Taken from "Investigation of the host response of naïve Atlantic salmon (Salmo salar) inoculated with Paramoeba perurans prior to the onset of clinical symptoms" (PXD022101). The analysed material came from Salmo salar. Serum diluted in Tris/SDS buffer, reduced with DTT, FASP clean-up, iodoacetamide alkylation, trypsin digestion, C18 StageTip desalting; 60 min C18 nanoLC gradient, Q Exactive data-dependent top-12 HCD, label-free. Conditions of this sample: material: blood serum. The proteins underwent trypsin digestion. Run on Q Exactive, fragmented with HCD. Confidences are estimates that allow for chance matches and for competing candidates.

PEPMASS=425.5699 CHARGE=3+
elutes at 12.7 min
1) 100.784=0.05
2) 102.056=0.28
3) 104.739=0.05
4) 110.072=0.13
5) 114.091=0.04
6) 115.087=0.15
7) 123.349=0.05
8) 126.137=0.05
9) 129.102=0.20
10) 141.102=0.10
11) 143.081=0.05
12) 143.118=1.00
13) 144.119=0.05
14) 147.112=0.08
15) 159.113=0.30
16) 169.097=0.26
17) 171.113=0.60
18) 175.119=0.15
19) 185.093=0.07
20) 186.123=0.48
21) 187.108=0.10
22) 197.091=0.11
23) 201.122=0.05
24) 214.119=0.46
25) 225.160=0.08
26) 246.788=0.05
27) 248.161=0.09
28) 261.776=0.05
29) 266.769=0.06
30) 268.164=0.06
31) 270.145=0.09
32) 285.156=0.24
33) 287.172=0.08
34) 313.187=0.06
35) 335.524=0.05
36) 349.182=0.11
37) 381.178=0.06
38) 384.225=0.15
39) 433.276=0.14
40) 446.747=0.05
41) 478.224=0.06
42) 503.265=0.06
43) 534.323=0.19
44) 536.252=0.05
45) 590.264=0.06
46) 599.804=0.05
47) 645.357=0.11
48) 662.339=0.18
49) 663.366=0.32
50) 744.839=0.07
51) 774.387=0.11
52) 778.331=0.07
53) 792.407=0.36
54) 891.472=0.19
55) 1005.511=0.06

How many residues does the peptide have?
The peptide has 11 residues.

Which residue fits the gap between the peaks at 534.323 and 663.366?
The interval measures 129.043 and matches glutamate (E), residue mass 129.043.

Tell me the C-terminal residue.
K (lysine).

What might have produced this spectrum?
VAVNVEETK[+57.0215]TK
Conf.: fairly high

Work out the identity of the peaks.
y1 147.112, y2 248.161, y3 433.276, y4 534.323, y5 663.366, y6 792.407, y7 891.472, y8 1005.511, y8²⁺ 503.265, b2 171.113, b4 384.225, y1-H2O 129.102, y5-H2O 645.357, y6-H2O 774.387, a2 143.118, internal VN-CO 186.123, internal VN 214.119, internal AVN 285.156, internal TK[+57.0215] 287.172, internal VNV 313.187, imm(E) 102.056, a2 M+1 144.119

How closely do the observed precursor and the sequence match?
The m/z should be 425.5699 in theory, so the error is +0.1 ppm.

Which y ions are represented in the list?
y1, y2, y3, y4, y5, y6, y7 and y8.

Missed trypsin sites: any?
Zero.